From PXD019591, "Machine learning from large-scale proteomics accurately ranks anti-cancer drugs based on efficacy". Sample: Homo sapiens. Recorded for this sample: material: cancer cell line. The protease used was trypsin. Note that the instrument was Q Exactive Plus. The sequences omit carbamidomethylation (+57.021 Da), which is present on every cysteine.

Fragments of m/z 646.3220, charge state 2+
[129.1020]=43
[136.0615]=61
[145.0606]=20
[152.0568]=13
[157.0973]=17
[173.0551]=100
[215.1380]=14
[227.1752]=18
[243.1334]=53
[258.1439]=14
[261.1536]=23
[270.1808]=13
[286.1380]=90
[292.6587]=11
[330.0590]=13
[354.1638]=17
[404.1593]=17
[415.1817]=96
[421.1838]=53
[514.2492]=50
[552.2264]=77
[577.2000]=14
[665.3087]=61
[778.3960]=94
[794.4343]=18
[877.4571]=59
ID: [+43.0058]-ELEVLLMCNK, good
Formula: C54H94N14O18S2; Error: -1.4 ppm; Bond coverage: 8 of 9
Interpreted peaks: 129.10 = y1-H2O, 145.06 = a1, 173.06 = b1, 215.14 = int LE-CO, 227.18 = int LL, 243.13 = int LE, 258.14 = a2, 261.15 = y2, 286.14 = b2, 404.16 = y3-NH3, 415.18 = b3, 421.18 = y3, 514.25 = b4, 552.23 = y4, 665.31 = y5, 778.40 = y6, 877.46 = y7